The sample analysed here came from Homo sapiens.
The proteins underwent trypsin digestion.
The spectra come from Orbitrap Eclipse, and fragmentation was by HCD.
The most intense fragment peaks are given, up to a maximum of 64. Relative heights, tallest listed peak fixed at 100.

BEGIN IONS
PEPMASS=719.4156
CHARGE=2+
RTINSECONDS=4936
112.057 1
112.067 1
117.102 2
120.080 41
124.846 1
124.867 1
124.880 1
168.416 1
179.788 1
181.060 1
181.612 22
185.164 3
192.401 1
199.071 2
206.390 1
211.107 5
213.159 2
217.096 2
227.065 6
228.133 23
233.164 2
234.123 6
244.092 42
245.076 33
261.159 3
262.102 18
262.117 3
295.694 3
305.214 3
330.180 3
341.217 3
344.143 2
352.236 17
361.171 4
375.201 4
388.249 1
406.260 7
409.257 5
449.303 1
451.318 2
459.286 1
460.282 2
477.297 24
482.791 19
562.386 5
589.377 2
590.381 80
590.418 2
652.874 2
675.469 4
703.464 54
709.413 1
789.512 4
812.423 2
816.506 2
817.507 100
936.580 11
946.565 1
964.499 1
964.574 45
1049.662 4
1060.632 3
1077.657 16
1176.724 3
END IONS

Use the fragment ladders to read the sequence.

Precursor (2+) at m/z 719.4156: neutral mass 1436.817 Da.

b series, reading in from the N-terminus, initial value a proton (1.007):
b1 406.260: +405.253 = T with the terminal +304.21
b2 477.297: +71.037 = A
b3 590.381: +113.084 = L/I
b4 703.464: +113.083 = L/I
b5 817.507: +114.043 = N
b6 964.574: +147.067 = F
b7 1077.657: +113.083 = L/I
b8 1176.724: +99.067 = V
Delta (MH+ - H2O - last b): 243.09 = a gap (could be D + Q, or E + N, or G + W, in either order)

From these steps alone: (+304.21)-TALLNFLV[243.09 Da]. L = Leu or Ile.

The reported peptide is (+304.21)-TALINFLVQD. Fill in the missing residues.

243.09 = QD (calculated 243.086)
The peptide's calculated mass is 1436.820 Da.

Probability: 99%
Fragment annotation: 262.102 -> y2 +QD | 361.171 -> y3 +V | 406.260 -> b1 +(+304.21)-T | 477.297 -> b2 +A | 590.381 -> b3 +L | 703.464 -> b4 +I | 817.507 -> b5 +N | 964.574 -> b6 +F | 1077.657 -> b7 +L | 1176.724 -> b8 +V | 244.092 -> y2-H2O | 245.076 -> y2-NH3 | 344.143 -> y3-NH3 | 459.286 -> b2-H2O | 946.565 -> b6-H2O | 1060.632 -> b7-NH3 | 449.303 -> a2 | 562.386 -> a3 | 675.469 -> a4 | 789.512 -> a5 | 936.580 -> a6 | 1049.662 -> a7 | 185.164 -> int LV-CO | 213.159 -> int LV | 228.133 -> int IN | 233.164 -> int FL-CO | 234.123 -> int NF-CO | 261.159 -> int FL | 262.117 -> int NF | 341.217 -> int LIN | 375.201 -> int INF | 120.080 -> imm F | 305.214 -> cleaved tag